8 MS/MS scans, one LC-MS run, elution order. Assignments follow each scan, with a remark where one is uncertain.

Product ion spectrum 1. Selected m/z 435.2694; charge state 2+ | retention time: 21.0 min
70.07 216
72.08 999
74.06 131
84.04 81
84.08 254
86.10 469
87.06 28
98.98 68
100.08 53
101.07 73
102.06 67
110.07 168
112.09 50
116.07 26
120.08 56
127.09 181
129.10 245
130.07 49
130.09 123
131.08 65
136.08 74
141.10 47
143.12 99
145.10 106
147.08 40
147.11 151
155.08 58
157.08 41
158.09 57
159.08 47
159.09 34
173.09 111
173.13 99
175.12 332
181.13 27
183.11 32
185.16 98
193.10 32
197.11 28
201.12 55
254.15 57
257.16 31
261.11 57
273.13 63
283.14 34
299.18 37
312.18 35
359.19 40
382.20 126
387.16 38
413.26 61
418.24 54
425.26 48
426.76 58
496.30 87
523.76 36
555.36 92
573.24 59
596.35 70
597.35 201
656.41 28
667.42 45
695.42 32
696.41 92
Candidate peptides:
1) [+57.0215]-RTPIAVR, 0.30
Labelled peaks:
70.07,P immonium
72.08,V immonium
74.06,T immonium
86.10,L/I immonium
112.09,R-17 immonium
158.09,y1-17
175.12,y1
257.16,y2-17
426.76,precursor-17^2+
555.36,y5
596.35,b5
656.41,y6
667.42,a6
695.42,b6

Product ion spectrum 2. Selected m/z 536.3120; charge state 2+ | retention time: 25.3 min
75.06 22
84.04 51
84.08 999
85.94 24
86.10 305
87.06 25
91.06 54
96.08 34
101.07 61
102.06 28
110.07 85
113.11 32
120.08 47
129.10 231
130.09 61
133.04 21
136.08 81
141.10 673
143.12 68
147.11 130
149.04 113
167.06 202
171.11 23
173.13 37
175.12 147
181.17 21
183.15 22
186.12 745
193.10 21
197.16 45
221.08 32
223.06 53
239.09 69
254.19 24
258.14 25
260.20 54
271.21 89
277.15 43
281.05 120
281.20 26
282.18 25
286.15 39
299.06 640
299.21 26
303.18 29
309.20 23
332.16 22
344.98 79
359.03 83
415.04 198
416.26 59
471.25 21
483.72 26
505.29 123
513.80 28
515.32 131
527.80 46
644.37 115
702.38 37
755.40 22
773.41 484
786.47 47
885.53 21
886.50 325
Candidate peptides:
1) [+57.0215]-KIEEVIQR, 0.85
2) K[+57.0215]IEEVIQR, 0.05
Same sequence; the site is what is uncertain.
Labelled peaks (top candidate):
84.04,E-18 immonium
84.08,K-17 immonium
86.10,L/I immonium
101.07,Q immonium
102.06,E immonium
175.12,y1
186.12,b1
271.21,a2
281.20,b2-18
282.18,b2-17
286.15,y2-17
299.21,b2
303.18,y2
416.26,y3
471.25,int IEEV
515.32,y4
527.80,precursor-17^2+
644.37,y5
755.40,y6-18
773.41,y6
886.50,y7

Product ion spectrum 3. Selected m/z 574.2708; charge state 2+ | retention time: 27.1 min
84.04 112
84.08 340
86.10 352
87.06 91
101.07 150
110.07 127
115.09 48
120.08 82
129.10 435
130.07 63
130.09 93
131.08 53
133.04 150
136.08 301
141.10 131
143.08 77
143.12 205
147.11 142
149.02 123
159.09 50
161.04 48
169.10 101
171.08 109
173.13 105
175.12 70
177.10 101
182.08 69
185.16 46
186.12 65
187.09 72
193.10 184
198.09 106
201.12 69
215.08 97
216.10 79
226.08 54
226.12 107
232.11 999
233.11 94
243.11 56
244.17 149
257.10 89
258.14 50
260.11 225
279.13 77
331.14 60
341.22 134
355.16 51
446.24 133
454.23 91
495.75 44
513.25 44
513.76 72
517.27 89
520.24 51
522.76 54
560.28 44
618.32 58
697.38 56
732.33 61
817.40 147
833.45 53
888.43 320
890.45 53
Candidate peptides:
1) C[+57.0215]VAGGWAGGNAK, 0.75
Labelled peaks:
84.08,K-17 immonium
87.06,N immonium
129.10,y1-18
130.09,y1-17
133.04,a1
147.11,y1
159.09,W immonium
201.12,y2-17
232.11,a2
243.11,int GNA
260.11,b2
331.14,b3
446.24,y5
517.27,y6
817.40,y9
888.43,y10

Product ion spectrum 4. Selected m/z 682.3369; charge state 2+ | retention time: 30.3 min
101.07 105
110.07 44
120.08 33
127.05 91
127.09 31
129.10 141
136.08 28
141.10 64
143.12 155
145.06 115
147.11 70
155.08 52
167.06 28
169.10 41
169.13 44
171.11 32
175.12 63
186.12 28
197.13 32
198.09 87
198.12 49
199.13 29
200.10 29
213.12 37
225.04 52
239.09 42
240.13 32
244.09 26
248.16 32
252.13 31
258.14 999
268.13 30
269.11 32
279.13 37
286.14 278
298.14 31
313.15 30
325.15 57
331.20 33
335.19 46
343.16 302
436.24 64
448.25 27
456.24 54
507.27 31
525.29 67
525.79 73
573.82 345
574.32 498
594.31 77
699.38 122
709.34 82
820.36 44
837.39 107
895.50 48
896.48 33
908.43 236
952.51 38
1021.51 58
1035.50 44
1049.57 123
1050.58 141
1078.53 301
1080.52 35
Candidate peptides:
1) [+57.0215]-DLGLAQDSATSTK, 0.50
2) D[+57.0215]LGLAQDSATSTK, 0.10
Same sequence; the site is what is uncertain.
Labelled peaks (top candidate):
101.07,Q immonium
129.10,y1-18
143.12,int LG-28
145.06,a1
147.11,y1
171.11,int LG
200.10,int AQ
244.09,int QD
248.16,y2
258.14,a2
268.13,b2-18
286.14,b2
325.15,b3-18
335.19,y3
343.16,b3
436.24,y4
456.24,b4
594.31,y6
709.34,y7
820.36,y8-17
837.39,y8
908.43,y9
1021.51,y10
1078.53,y11

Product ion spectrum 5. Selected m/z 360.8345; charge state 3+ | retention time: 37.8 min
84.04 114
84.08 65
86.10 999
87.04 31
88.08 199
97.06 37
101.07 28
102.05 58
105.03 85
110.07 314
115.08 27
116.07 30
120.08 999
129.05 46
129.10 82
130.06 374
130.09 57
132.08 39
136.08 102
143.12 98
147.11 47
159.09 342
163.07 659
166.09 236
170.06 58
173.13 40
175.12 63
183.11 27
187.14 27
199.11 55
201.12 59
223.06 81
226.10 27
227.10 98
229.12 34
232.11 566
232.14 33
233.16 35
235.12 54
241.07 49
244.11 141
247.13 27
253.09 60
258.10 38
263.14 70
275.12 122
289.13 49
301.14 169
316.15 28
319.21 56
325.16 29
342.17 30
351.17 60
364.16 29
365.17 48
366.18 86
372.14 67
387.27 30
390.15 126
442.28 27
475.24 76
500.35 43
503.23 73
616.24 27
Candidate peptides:
1) LDHHPEWF, 0.50
Labelled peaks:
84.04,E-18 immonium
86.10,L/I immonium
102.05,E immonium
110.07,H immonium
120.08,F immonium
159.09,W immonium
166.09,y1
199.11,int PE-28
201.12,a2
227.10,int PE
229.12,b2
235.12,int HP
247.13,int HH-28
253.09,int DH
275.12,int HH
364.16,int HPE
365.17,b6^2+
366.18,b3
390.15,int DHH
475.24,a4
503.23,b4

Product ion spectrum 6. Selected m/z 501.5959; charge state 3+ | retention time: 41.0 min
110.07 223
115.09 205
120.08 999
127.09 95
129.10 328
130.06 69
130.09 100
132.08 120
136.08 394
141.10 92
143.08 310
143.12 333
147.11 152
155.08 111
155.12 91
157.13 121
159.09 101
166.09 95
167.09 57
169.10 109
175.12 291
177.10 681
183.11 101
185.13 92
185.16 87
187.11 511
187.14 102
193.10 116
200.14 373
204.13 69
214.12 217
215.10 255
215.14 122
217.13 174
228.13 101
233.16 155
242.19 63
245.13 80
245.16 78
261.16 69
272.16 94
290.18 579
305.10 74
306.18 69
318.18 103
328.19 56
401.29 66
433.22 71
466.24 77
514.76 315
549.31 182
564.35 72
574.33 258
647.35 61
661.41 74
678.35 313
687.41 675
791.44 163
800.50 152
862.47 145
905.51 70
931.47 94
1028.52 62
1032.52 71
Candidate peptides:
1) DVLFPGYTH[+57.0215]LQR, 0.35
Labelled peaks:
110.07,H immonium
120.08,F immonium
136.08,Y immonium
175.12,y1
187.11,a2
215.10,b2
328.19,b3
466.24,y7^2+
514.76,y8^2+
931.47,y7
1028.52,y8

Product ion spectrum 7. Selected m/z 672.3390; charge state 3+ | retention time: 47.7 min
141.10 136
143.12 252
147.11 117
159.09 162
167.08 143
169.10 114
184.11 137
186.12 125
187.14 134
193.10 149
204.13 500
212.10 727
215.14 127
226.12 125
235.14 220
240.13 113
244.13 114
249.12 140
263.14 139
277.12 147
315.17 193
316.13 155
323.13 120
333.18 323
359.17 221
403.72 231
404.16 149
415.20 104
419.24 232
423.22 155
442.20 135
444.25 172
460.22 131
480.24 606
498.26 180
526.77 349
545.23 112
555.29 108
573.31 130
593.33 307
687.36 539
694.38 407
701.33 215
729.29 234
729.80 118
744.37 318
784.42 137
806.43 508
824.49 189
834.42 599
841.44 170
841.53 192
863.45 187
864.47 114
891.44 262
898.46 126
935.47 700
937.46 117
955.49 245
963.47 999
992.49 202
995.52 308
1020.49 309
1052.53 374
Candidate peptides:
1) YVRPGGGFEPNFTLFE[+57.0215]K, 0.50
2) YVRPGGGFEPNFTLFEK[+57.0215], 0.25
Same sequence; the site is what is uncertain.
Labelled peaks (top candidate):
147.11,y1
212.10,int PGG
235.14,a2
263.14,b2
315.17,y2-18
333.18,y2
359.17,int PNF
419.24,b3
460.22,int PNFT
480.24,y3
526.77,y8^2+
545.23,int PGGGFE
573.31,b5
593.33,y4
687.36,b7
694.38,y5
806.43,a8
834.42,b8
841.44,y6
935.47,a9
955.49,y7
963.47,b9
1052.53,y8

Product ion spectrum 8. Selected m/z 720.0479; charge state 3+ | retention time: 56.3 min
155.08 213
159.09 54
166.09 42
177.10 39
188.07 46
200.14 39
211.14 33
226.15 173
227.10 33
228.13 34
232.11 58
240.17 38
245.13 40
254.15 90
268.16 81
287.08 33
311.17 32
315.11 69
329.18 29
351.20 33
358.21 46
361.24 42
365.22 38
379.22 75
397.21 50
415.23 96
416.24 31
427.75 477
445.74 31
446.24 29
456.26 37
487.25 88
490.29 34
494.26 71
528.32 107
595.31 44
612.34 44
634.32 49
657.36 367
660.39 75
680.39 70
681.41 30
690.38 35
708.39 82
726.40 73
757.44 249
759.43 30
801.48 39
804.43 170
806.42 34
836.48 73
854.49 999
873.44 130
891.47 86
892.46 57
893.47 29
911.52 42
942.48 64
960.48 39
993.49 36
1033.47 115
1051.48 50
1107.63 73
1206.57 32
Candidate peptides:
1) [+57.0215]-IPFLEFSC[+57.0215]PGVPPGLETLK, 0.75
Labelled peaks:
155.08,int PG
240.17,a2
245.13,int PF
254.15,int PGV
268.16,b2
315.11,int C[+57.0215]PG
351.20,int PGVP
358.21,int PFL
361.24,y3
365.22,int PPGL
379.22,y7^2+
397.21,int PGLE
415.23,b3
427.75,y8^2+
487.25,int PFLE
490.29,y4
494.26,int PPGLE
528.32,b4
595.31,int PPGLET
634.32,int PFLEF
657.36,b5
660.39,y6
757.44,y7
804.43,b6
836.48,y8-18
854.49,y8
873.44,b7-18
1033.47,b8-18
1051.48,b8
1107.63,y11

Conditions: Runs compare knockout and wild-type samples across two acquisition batches. The later batch pairs liver and lung samples from individual knockout and wild-type animals; the earlier batch splits samples into H and L groups. Experimental condition: material: liver. Digested with trypsin. Frag. method: HCD.